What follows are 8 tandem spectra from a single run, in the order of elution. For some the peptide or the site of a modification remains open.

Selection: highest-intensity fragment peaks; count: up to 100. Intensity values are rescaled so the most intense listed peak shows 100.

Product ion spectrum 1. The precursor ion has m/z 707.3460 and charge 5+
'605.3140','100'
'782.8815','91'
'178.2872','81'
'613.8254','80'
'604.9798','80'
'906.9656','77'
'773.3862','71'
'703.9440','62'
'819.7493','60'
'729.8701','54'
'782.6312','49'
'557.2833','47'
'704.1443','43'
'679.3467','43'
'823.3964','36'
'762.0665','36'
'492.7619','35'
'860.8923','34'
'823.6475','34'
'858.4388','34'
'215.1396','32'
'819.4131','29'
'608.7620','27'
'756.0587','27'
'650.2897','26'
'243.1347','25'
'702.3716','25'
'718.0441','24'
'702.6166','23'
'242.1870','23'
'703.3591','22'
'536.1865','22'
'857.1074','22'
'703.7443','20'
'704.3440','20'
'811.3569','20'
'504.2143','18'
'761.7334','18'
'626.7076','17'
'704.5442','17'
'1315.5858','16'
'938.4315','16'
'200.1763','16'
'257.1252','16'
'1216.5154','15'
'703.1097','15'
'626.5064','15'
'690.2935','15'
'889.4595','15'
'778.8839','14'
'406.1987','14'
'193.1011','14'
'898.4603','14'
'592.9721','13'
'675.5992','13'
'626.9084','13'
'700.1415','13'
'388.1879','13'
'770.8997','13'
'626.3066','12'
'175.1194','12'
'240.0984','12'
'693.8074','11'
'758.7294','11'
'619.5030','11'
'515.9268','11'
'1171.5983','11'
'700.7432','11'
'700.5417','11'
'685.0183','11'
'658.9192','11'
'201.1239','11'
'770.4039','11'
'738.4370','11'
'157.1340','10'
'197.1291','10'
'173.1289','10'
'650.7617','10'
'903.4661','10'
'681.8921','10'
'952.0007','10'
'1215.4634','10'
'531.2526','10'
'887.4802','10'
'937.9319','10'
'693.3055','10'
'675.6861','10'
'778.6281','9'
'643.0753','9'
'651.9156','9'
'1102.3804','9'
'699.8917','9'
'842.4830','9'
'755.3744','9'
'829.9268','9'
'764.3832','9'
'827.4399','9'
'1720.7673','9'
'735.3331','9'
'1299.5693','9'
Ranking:
* EIYPN(+0.98)GTETHTYVDVPGLSTMLEGASRPGHFR 85%
* another sequence or form 15%
Precursor error: +5.9 ppm | Matched intensity: 47% | Protein: Pantothenate synthetase (panC, Q8X930)
Annotation: {"605.3140": "y11-17^2+", "613.8254": "y11^2+", "604.9798": "y17^3+", "906.9656": "y17^2+", "773.3862": "y14^2+", "703.9440": "parent-17^5+", "729.8701": "y13^2+", "557.2833": "y10^2+", "704.1443": "parent-17^5+ iso1", "679.3467": "y12^2+", "492.7619": "y9^2+", "860.8923": "b15^2+", "858.4388": "y16^2+", "215.1396": "a2", "243.1347": "b2", "703.7443": "parent-18^5+", "704.3440": "parent-17^5+ iso2", "811.3569": "b14^2+", "626.7076": "y29^5+ iso2", "704.5442": "parent-17^5+ iso3", "938.4315": "b17^2+ iso1", "626.5064": "y29^5+ iso1", "406.1987": "b3", "898.4603": "y17-17^2+", "626.9084": "y29^5+ iso3", "388.1879": "b3-18", "626.3066": "y29^5+", "175.1194": "y1", "515.9268": "y14^3+", "658.9192": "y30^5+", "937.9319": "b17^2+", "829.9268": "y15^2+", "764.3832": "y14-18^2+", "1720.7673": "b15"}

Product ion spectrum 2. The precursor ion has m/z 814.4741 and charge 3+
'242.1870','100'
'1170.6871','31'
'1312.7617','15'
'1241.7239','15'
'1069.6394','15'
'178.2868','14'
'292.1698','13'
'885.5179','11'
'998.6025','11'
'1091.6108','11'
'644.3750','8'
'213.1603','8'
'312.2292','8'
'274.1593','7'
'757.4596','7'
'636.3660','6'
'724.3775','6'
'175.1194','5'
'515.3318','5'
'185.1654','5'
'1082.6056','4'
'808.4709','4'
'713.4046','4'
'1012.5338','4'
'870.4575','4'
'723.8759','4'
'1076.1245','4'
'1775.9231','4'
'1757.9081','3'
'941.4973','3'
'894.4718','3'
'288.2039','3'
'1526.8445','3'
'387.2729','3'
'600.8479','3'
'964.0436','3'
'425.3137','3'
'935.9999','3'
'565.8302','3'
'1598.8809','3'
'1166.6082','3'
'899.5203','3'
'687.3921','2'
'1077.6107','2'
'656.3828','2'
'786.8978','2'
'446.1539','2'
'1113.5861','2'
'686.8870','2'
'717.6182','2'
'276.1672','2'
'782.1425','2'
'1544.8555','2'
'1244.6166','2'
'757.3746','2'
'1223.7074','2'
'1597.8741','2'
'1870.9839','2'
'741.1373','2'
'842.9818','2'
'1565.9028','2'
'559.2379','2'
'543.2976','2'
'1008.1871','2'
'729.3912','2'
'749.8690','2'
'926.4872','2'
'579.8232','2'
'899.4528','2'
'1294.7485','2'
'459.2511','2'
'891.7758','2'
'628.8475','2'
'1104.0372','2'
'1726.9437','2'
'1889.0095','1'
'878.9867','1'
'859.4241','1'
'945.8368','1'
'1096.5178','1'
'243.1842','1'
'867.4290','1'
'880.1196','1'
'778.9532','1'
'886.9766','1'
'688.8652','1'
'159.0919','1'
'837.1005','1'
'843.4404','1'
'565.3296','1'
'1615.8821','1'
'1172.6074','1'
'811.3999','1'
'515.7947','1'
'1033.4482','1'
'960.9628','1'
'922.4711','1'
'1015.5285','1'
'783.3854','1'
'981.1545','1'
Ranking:
* SQ(+0.98)KVLVIC(+57.02)AKAATALQLEQVLR isolated at M+1 80%
* SQKVLVIC(+57.02)AKAATALQLEQVLR isolated at M+2 10%
The 1 Da shift has two readings: isotope or deamidation.
Protein: RNA polymerase-associated protein RapA (rapA, P60241)
Annotation, taking the likeliest candidate: {"1170.6871": "y10", "1312.7617": "y12", "1241.7239": "y11", "1069.6394": "y9", "885.5179": "y7", "998.6025": "y8", "644.3750": "y5", "312.2292": "VLV internal", "757.4596": "y6", "175.1194": "y1", "515.3318": "y4", "808.4709": "parent-17^3+", "288.2039": "y2", "387.2729": "y3", "425.3137": "VLVI internal", "1223.7074": "y11-18", "1294.7485": "y12-18"}

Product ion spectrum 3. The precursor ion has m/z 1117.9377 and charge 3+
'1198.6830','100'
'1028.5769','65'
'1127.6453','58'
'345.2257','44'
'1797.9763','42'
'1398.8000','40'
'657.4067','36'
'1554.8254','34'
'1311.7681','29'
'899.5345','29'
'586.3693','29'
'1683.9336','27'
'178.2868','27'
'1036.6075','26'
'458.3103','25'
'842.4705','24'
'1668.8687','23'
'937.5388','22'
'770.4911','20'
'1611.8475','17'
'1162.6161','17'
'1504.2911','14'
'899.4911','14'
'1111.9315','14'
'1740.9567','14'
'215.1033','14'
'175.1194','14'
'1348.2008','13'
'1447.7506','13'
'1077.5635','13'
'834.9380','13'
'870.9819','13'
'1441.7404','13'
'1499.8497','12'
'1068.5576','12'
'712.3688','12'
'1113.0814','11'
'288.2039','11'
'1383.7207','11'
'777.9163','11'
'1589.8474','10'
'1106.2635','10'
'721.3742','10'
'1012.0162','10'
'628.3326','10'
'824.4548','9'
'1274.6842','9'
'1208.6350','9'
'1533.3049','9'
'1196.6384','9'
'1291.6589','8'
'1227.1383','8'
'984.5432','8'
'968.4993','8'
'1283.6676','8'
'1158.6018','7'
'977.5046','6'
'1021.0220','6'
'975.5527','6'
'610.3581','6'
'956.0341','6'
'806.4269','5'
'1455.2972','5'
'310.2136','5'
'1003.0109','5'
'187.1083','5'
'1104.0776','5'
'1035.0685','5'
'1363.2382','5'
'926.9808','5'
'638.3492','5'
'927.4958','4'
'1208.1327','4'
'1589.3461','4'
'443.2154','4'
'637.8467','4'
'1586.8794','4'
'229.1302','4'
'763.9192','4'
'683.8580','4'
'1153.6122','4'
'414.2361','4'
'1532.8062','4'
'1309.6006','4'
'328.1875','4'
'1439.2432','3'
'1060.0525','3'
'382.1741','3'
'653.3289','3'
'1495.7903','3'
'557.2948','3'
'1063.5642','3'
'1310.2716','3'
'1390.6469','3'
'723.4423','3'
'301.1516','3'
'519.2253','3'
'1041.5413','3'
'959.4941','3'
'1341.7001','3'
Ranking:
* AE(+14.02)LDGKPVIVC(+57.02)STGIGGPSTSIAVEELAQLGIR 90%
Precursor error: +4.7 ppm | Matched intensity: 90% | Protein: Uridine phosphorylase (udp, P12758)
Annotation: {"1198.6830": "y11", "1028.5769": "y9", "1127.6453": "y10", "345.2257": "y3", "1797.9763": "y18", "1398.8000": "y13", "657.4067": "y6", "1554.8254": "b15", "1311.7681": "y12", "899.5345": "y8", "586.3693": "y5", "1683.9336": "y16", "1036.6075": "b10", "458.3103": "y4", "842.4705": "y16^2+", "1668.8687": "b17", "937.5388": "b9", "770.4911": "y7", "1611.8475": "b16", "1162.6161": "b24^2+", "1504.2911": "b30^2+", "899.4911": "y18^2+", "1111.9315": "parent-18^3+", "1740.9567": "y17", "215.1033": "b2", "175.1194": "y1", "1348.2008": "b27^2+", "1447.7506": "b29^2+", "1077.5635": "b22^2+", "834.9380": "b17^2+", "870.9819": "y17^2+", "1441.7404": "b14", "1499.8497": "y14", "1068.5576": "b22-18^2+", "712.3688": "b14-18^2+", "1113.0814": "b23^2+", "288.2039": "y2", "1383.7207": "b28^2+", "777.9163": "b15^2+", "1589.8474": "b32^2+ iso1", "721.3742": "b14^2+", "1012.0162": "b21-18^2+", "628.3326": "b6", "824.4548": "b8", "1208.6350": "y24^2+ iso1", "1533.3049": "b31^2+ iso1", "1196.6384": "b11", "1291.6589": "b26^2+", "1227.1383": "b25^2+", "984.5432": "y20^2+", "968.4993": "b20-18^2+", "1283.6676": "b12", "1158.6018": "y23^2+", "977.5046": "b20^2+", "1021.0220": "b21^2+", "956.0341": "y19^2+", "806.4269": "b16^2+", "1455.2972": "y29^2+", "310.2136": "PVI internal", "187.1083": "a2", "1104.0776": "b23-18^2+", "1035.0685": "y21^2+", "926.9808": "b19^2+", "1208.1327": "y24^2+", "1589.3461": "b32^2+", "443.2154": "b4", "1586.8794": "y15", "683.8580": "b13-18^2+", "1153.6122": "b24-18^2+", "414.2361": "LDGK internal", "1532.8062": "b31^2+", "328.1875": "b3", "1439.2432": "b29-17^2+", "1495.7903": "b30-17^2+", "557.2948": "PSTSIA internal", "301.1516": "DGK internal"}

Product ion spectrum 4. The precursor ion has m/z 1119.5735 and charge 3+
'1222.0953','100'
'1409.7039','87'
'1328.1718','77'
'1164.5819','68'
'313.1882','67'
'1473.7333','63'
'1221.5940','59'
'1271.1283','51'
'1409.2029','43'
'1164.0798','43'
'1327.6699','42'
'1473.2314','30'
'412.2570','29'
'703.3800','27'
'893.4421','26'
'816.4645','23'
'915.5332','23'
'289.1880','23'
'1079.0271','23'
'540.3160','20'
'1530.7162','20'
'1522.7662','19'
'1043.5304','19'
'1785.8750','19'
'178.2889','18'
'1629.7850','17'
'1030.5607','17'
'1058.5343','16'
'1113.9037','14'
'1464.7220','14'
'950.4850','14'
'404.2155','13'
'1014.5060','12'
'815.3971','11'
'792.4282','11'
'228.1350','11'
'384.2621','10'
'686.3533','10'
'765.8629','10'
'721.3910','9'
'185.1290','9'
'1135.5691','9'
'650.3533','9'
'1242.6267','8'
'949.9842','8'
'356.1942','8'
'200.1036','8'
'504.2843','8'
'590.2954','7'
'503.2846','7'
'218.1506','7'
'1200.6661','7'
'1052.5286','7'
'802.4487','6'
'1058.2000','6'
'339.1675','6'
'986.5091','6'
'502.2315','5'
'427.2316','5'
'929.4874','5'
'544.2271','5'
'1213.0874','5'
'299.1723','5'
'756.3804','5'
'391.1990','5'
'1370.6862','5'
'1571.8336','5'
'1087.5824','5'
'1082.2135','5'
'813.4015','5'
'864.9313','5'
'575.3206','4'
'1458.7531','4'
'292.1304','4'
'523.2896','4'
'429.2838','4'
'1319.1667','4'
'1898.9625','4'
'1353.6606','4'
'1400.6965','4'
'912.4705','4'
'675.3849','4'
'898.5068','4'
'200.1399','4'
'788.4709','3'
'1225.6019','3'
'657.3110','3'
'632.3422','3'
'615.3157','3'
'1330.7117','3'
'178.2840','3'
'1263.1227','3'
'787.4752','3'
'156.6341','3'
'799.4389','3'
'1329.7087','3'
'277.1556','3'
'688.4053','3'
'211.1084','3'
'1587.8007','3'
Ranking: unknown

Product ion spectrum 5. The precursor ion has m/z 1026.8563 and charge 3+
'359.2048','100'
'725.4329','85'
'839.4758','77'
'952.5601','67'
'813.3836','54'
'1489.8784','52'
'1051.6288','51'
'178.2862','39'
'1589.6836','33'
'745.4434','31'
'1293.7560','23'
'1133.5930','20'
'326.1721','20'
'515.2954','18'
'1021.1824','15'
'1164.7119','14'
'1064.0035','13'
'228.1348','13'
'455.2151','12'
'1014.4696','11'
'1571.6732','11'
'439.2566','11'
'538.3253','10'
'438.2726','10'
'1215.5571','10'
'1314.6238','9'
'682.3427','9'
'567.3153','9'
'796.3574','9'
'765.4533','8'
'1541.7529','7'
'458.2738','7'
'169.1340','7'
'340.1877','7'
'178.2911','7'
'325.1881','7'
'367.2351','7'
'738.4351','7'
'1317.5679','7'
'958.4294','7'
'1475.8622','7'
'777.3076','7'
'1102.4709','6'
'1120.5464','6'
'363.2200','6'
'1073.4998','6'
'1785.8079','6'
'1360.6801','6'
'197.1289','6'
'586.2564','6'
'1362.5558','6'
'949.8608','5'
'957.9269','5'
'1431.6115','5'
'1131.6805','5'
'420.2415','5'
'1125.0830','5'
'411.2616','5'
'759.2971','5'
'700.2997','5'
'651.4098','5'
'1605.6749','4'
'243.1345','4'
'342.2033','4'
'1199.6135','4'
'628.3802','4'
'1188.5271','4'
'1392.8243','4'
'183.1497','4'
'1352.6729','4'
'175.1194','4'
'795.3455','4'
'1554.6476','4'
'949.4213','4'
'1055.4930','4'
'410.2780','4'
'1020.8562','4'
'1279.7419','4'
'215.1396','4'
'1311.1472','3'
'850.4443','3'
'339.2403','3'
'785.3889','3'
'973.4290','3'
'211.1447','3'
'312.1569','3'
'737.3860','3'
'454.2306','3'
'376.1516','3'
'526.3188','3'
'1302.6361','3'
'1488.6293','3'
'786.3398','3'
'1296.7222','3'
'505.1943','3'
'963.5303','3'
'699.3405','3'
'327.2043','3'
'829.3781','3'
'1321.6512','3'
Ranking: none found

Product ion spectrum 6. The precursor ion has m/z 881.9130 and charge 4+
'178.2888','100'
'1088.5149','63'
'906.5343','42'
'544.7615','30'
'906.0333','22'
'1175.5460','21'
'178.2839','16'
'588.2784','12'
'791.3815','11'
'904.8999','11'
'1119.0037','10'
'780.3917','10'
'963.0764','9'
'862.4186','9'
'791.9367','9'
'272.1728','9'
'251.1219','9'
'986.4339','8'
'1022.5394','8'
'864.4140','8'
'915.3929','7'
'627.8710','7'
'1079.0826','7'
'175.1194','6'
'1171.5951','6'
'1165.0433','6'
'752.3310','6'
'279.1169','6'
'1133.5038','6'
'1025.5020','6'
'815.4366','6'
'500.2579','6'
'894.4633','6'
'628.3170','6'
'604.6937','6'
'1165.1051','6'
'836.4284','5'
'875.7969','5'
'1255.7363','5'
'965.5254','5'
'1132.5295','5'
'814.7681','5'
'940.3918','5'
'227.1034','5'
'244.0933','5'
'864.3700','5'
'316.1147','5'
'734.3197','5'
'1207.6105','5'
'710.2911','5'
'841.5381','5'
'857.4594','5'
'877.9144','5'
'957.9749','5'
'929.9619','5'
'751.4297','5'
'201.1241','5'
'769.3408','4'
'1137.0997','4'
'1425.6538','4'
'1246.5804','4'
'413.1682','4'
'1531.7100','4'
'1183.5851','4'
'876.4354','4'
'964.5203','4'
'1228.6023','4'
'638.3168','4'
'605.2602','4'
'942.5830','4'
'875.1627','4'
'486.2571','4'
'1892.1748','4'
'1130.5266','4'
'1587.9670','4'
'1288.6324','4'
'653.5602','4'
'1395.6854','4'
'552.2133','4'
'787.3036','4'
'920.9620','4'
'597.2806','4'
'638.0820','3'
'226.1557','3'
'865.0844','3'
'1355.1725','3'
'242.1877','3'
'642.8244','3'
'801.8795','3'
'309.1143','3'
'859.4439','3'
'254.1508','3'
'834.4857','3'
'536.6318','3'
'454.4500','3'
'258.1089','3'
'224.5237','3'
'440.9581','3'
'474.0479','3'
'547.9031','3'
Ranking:
* FMSDASIYAFLSM(+15.99)EQAIADAGLSPEAYQNNPR isolated at M+1 99%
Matched intensity: 33% | Protein: 3-oxoacyl-[acyl-carrier-protein] synthase 1 (fabB, P0A953)
Annotation: {"1088.5149": "y9", "544.7615": "y9^2+", "1175.5460": "y10", "588.2784": "y10^2+", "791.3815": "y6", "862.4186": "y7", "272.1728": "y2", "251.1219": "a2", "986.4339": "b9", "915.3929": "b8", "175.1194": "y1", "752.3310": "b7", "279.1169": "b2", "1133.5038": "b10", "500.2579": "y4", "628.3170": "y5", "244.0933": "DAG internal", "734.3197": "b7-18", "957.9749": "y18^2+", "1246.5804": "b11", "1531.7100": "y14", "1130.5266": "y21-18^2+", "1288.6324": "y11", "552.2133": "b5", "801.8795": "y15^2+", "258.1089": "ADA internal"}

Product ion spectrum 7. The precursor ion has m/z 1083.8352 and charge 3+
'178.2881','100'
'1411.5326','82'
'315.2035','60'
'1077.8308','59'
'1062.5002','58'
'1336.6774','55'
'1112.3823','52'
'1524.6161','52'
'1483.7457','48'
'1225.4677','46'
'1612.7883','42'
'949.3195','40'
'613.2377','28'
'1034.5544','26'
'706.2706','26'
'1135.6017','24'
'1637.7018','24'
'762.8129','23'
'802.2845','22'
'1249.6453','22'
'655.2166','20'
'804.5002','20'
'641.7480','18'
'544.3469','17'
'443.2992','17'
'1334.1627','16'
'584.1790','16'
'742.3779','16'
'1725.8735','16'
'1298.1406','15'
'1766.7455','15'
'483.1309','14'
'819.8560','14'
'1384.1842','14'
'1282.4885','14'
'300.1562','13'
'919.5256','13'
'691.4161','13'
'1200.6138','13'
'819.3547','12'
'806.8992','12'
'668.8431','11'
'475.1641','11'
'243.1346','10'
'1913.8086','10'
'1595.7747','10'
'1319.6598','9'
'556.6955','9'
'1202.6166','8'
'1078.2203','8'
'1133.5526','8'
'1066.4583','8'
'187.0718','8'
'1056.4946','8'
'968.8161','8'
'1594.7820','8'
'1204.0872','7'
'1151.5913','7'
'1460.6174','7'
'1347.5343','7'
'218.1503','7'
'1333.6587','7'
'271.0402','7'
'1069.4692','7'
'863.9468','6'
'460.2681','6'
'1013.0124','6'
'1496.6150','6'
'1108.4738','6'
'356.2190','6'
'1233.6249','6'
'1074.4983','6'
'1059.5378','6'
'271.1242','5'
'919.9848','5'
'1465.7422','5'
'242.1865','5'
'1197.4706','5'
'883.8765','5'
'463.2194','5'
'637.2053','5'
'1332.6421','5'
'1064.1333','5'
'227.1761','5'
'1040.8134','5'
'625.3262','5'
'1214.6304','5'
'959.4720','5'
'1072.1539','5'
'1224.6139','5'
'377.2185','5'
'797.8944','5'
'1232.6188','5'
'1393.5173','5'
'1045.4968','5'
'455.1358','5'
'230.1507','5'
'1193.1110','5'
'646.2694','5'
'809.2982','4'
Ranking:
* C(+39.99)SDHTAFM(+15.99)YLGELIEFSNTDDLFTKPAK 70%
* another sequence or form 30%
Annotation: {"1411.5326": "b12", "315.2035": "y3", "1077.8308": "parent-18^3+", "1062.5002": "parent-64^3+", "1336.6774": "y12", "1112.3823": "b9", "1524.6161": "b13", "1483.7457": "y13", "1225.4677": "b10", "1612.7883": "y14", "949.3195": "b8", "613.2377": "b10^2+", "1034.5544": "y9", "706.2706": "b12^2+", "1135.6017": "y10", "1637.7018": "b14", "762.8129": "b13^2+", "802.2845": "b7", "1249.6453": "y11", "655.2166": "b6", "804.5002": "y7", "641.7480": "b11^2+", "544.3469": "y5", "443.2992": "y4", "1334.1627": "y23^2+ iso1", "584.1790": "b5", "742.3779": "y13^2+", "1725.8735": "y15", "1298.1406": "y22^2+", "1766.7455": "b15", "483.1309": "b4", "819.8560": "b14^2+ iso1", "1384.1842": "y24^2+", "1282.4885": "b11", "300.1562": "LGE internal", "919.5256": "y8", "691.4161": "y6", "819.3547": "b14^2+", "806.8992": "y14^2+", "668.8431": "y12^2+", "475.1641": "b8^2+", "243.1346": "EL internal", "1913.8086": "b16", "1595.7747": "y14-17", "1319.6598": "y12-17", "556.6955": "b9^2+", "187.0718": "GE internal", "968.8161": "y25^3+", "1594.7820": "y14-18", "1460.6174": "b13-64", "1347.5343": "b12-64", "218.1503": "y2", "1333.6587": "y23^2+", "460.2681": "y8^2+", "1013.0124": "y18^2+", "1496.6150": "a13", "1108.4738": "b19^2+", "356.2190": "ELI internal", "1233.6249": "y11-17 iso1", "919.9848": "y16^2+", "1465.7422": "y13-18", "1197.4706": "a10", "883.8765": "b15^2+", "463.2194": "YLGE internal", "637.2053": "b6-18", "227.1761": "LI internal", "625.3262": "y11^2+", "1224.6139": "y21^2+", "377.2185": "FTK internal", "797.8944": "y14-18^2+", "1232.6188": "y11-17", "1393.5173": "b12-18", "455.1358": "a4", "230.1507": "TK internal"}

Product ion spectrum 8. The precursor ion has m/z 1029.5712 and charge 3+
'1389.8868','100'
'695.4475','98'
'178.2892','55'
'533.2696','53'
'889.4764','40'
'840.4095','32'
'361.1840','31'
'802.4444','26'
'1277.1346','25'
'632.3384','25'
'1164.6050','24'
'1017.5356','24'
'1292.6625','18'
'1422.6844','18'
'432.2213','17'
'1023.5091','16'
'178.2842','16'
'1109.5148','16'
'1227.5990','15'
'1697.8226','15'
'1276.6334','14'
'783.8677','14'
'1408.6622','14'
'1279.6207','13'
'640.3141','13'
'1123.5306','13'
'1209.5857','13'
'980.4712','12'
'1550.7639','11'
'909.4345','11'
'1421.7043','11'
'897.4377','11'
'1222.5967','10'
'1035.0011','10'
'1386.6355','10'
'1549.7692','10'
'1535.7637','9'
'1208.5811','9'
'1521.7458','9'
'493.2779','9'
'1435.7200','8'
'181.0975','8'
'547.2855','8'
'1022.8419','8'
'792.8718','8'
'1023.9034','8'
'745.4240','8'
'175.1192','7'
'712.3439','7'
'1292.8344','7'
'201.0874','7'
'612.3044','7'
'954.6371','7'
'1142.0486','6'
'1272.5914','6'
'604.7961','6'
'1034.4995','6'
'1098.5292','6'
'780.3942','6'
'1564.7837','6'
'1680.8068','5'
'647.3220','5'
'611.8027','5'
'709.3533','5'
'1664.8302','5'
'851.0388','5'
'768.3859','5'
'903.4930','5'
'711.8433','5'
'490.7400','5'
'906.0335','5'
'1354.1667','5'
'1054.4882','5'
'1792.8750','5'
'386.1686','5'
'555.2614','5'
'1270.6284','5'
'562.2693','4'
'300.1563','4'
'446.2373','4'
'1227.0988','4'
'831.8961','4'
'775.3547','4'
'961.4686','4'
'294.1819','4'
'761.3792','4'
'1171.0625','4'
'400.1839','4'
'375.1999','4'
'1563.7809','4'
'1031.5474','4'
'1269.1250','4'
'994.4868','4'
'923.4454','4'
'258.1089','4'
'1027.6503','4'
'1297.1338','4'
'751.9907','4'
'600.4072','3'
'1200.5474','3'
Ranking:
* IFSGSYAE(+14.02)NAAFNPTLPPLQGALILLNLK 35%
* another sequence or form 65%
Annotation: {"1389.8868": "y13", "695.4475": "y13^2+", "1697.8226": "b16", "1386.6355": "b13", "493.2779": "PPLQG internal", "1023.9034": "parent-17^3+", "1292.8344": "y12", "954.6371": "y9", "1272.5914": "b12", "1680.8068": "b16-17", "851.0388": "y16^2+", "1054.4882": "b10", "400.1839": "AE(+14.02)NA internal", "751.9907": "y14^2+", "600.4072": "y5"}

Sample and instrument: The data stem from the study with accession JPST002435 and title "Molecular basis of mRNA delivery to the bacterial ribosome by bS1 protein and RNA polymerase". The sample originates from Escherichia coli. Cleavage enzyme: trypsin. Spectra from Orbitrap Fusion Lumos, fragmentation method HCD.